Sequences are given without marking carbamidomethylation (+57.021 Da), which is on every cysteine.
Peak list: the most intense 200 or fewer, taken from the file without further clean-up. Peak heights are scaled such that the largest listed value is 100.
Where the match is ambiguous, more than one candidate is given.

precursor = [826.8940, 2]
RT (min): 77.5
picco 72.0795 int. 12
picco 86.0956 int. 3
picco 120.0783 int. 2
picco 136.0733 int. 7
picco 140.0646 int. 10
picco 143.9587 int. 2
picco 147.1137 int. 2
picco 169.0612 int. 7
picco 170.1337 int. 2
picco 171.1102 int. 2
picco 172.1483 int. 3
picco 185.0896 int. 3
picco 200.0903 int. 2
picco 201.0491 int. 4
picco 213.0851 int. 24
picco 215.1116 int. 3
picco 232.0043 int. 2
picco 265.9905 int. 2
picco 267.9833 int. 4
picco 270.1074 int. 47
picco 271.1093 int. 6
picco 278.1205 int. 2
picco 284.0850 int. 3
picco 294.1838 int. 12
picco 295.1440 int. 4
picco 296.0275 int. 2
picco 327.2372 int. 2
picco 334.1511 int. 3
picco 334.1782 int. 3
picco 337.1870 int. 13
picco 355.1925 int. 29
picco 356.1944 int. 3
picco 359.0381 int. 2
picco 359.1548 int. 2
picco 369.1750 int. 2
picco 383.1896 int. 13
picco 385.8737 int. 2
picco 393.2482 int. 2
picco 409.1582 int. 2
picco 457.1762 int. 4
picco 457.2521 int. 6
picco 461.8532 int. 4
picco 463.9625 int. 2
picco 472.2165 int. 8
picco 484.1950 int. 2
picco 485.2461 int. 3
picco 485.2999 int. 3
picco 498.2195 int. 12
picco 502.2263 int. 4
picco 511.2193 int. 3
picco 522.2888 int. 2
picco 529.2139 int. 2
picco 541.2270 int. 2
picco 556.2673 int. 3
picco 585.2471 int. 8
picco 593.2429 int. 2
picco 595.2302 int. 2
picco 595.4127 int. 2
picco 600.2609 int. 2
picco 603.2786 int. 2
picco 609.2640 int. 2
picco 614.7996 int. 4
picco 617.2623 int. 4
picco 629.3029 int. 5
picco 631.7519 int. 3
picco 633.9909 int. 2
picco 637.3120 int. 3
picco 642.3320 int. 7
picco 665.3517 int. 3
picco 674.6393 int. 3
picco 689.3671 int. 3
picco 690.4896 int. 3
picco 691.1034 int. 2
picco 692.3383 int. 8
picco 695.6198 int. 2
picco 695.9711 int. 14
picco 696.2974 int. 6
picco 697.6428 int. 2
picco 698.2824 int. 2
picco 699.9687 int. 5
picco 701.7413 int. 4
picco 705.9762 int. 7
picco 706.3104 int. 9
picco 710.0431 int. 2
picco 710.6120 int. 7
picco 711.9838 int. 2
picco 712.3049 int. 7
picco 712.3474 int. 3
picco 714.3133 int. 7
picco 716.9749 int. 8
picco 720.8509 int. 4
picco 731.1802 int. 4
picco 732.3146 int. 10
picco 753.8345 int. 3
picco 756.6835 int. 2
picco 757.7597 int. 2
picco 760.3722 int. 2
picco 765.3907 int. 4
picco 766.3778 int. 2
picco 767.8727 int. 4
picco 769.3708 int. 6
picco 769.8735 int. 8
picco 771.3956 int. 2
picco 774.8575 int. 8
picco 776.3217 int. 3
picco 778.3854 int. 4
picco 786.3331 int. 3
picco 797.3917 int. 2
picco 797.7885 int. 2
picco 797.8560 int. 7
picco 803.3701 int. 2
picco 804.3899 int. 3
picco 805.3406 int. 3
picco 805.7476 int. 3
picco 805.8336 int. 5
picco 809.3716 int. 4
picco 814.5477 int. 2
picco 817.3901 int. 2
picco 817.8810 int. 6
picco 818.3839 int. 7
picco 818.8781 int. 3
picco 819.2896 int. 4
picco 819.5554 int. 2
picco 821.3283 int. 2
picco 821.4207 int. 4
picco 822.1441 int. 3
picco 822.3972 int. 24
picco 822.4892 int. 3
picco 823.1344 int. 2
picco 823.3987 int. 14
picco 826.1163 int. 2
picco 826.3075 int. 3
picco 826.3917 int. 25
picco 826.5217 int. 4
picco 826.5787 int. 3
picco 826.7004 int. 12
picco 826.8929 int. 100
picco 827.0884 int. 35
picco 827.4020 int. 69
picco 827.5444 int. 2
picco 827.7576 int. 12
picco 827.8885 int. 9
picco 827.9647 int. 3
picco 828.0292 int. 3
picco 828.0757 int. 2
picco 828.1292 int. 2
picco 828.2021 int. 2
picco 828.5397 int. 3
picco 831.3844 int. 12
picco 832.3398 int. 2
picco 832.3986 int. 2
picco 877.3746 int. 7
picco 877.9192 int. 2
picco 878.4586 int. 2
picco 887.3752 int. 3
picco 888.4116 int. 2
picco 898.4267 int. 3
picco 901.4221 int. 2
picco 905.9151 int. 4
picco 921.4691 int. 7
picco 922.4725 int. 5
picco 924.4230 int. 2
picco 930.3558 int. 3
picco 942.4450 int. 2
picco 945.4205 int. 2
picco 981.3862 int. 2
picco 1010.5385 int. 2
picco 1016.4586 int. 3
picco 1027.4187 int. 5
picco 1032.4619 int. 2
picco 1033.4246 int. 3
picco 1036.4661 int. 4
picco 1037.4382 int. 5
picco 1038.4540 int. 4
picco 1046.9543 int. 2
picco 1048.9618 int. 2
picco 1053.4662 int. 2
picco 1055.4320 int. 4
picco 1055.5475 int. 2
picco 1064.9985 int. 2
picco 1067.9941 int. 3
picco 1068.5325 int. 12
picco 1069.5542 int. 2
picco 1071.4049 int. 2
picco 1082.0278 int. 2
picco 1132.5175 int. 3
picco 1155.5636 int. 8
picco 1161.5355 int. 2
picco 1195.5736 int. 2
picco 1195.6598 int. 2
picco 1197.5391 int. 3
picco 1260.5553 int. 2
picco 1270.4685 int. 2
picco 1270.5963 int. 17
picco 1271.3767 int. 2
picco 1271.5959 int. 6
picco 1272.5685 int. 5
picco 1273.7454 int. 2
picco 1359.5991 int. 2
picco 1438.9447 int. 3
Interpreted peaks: 147.1137 [y(1) +K], 294.1838 [y(2) +F], 393.2482 [y(3) +V], 522.2888 [y(4) +E], 637.3120 [y(5) +D], 765.3907 [y(6) +Q], 822.3972 [y(7) +G], 921.4691 [y(8) +V], 1068.5325 [y(9) +F], 1155.5636 [y(10) +S], 1270.5963 [y(11) +D], 692.3383 [y(12)^2 +I], 720.8509 [y(13)^2 +G], 769.3708 [y(14)^2 +P], 213.0851 [b(2) +DP], 270.1074 [b(3) +G], 383.1896 [b(4) +I], 498.2195 [b(5) +D], 585.2471 [b(6) +S], 732.3146 [b(7) +F], 831.3844 [b(8) +V], 888.4116 [b(9) +G], 1016.4586 [b(10) +Q], 1260.5553 [b(12) +DE], 1359.5991 [b(13) +V], 804.3899 [y(7)-H2O], 712.3474 [y(13)-NH3^2], 760.3722 [y(14)-H2O^2], 714.3133 [b(7)-H2O], 185.0896 [a(2)], 817.8810 [prec-H2O^2], 818.3839 [prec-NH3^2], 826.8929 [prec^2], 171.1102 [internal GI], 72.0795 [imm V], 86.0956 [imm L/I], 120.0783 [imm F], 271.1093 [b(3)+i], 769.8735 [y(14)^2+i], 818.8781 [prec-NH3^2+i], 823.3987 [y(7)+i], 827.4020 [prec^2+i], 922.4725 [y(8)+i], 1271.5959 [y(11)+i]
ID: DPGIDSFVGQDEVFK - 99%
Modifications: none; Theoretical neutral mass: 1651.7730 Da; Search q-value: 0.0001; Protein: Dimethyl sulfoxide reductase (dmsA, I3R6N6); Residues: 46-60; Protein's organism: Haloferax mediterranei; Measured neutral mass: 1651.773 Da; Residues the ladder does not order: none

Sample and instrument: The sample was taken from Haloferax mediterranei ATCC 33500. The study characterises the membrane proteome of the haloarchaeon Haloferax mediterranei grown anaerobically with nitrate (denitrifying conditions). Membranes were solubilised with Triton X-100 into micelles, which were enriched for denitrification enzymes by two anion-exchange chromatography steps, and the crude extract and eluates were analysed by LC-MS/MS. Experimental condition: strain: R-4 (ATCC 33500); material: membrane fraction (detergent micelles); genotype: wild type; treatment: anaerobic with 50 mM nitrate (denitrifying); time: 6 days anaerobic incubation; medium: 20% salt water with 0.5% yeast extract; extract: Triton X-100 solubilised membrane proteins; method: reversed-phase peptide LC, positive ESI QTOF, Auto MS/MS. Proteins were proteolysed with trypsin. Fragment ions were generated by CID.